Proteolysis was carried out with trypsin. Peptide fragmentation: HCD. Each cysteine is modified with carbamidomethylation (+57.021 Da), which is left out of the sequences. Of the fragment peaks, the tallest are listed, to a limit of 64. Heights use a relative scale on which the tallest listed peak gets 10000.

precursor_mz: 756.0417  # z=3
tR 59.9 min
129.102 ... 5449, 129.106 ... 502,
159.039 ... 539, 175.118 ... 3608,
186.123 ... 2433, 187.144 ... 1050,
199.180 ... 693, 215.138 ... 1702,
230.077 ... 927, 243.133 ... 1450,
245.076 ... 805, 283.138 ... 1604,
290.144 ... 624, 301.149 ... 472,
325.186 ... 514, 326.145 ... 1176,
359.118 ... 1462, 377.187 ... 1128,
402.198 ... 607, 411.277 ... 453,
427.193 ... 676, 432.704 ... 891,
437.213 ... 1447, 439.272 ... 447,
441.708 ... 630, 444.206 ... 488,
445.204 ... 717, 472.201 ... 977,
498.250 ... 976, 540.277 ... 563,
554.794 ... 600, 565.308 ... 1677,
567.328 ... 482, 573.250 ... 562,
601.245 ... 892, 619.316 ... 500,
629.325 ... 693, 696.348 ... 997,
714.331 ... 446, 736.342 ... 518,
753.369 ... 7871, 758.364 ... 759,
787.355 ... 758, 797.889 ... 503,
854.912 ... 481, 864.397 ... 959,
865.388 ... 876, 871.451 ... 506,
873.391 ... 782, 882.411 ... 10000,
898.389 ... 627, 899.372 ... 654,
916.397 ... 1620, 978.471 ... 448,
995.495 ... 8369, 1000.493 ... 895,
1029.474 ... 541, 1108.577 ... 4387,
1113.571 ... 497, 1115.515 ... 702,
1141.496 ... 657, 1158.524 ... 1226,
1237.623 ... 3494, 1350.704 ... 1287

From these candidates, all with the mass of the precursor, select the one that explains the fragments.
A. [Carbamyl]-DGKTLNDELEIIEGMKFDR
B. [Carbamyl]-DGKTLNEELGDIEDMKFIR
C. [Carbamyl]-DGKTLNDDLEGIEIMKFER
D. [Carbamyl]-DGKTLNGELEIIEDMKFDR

A, [Carbamyl]-DGKTLNDELEIIEGMKFDR. Matched b and y ions per candidate: 24 for A, 5 for B, 6 for C and 9 for D.

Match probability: 99%
Fragment assignments: 175.118 y1, 290.144 y2, 437.213 y3, 565.308 y4, 696.348 y5, 753.369 y6, 377.187 y6^2+, 882.411 y7, 441.708 y7^2+, 995.495 y8, 498.250 y8^2+, 1108.577 y9, 554.794 y9^2+, 1237.623 y10, 619.316 y10^2+, 1350.704 y11, 797.889 y13^2+, 854.912 y14^2+, 159.039 b1, 445.204 b4, 787.355 b7, 916.397 b8, 1029.474 b9, 1158.524 b10, 736.342 y6-17, 864.397 y7-18, 865.388 y7-17, 432.704 y7-18^2+, 978.471 y8-17, 326.145 b3-18, 427.193 b4-18, 540.277 b5-18, 898.389 b8-18, 899.372 b8-17, 1141.496 b10-17, 186.123 internal GK, 187.144 internal TL-28, 215.138 internal TL, 230.077 internal ND, 243.133 internal EL, 245.076 internal DE, 359.118 internal NDE, 444.206 internal TLND, 472.201 internal LNDE